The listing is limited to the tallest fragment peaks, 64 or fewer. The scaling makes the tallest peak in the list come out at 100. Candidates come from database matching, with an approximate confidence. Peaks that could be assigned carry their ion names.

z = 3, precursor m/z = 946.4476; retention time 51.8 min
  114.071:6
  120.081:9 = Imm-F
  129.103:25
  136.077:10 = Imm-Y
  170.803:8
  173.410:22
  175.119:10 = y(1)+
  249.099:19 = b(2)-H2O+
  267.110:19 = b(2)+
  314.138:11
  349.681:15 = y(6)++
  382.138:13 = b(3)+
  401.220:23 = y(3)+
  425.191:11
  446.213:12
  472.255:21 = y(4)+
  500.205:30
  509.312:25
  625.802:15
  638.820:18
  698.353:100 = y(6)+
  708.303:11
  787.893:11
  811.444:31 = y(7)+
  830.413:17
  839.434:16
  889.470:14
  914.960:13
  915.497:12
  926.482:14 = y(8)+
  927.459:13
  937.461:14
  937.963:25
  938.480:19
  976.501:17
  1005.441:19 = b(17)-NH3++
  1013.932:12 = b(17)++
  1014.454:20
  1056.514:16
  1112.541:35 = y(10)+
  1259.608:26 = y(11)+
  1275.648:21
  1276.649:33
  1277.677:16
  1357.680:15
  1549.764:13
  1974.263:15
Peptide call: EHDVKKEDGTFYEFGEDIPEAPER
Est. probability: 0.90
Mods: none | Molecular formula: C125H181N31O45 | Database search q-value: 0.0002 | From protein: Asparagine--tRNA ligase, cytoplasmic (NARS1, O43776) | Location: 402-425

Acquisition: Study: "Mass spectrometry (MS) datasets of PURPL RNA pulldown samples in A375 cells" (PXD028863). This sample is of Homo sapiens origin. Conditions of this sample: strain: A375; material: cell lysate; treatment: RNA pulldown bait EGFP RNA (control); extract: RNA pulldown, in-gel trypsin digest. The enzyme used for digestion was trypsin. Fragment spectra were generated by HCD and measured on Orbitrap Fusion.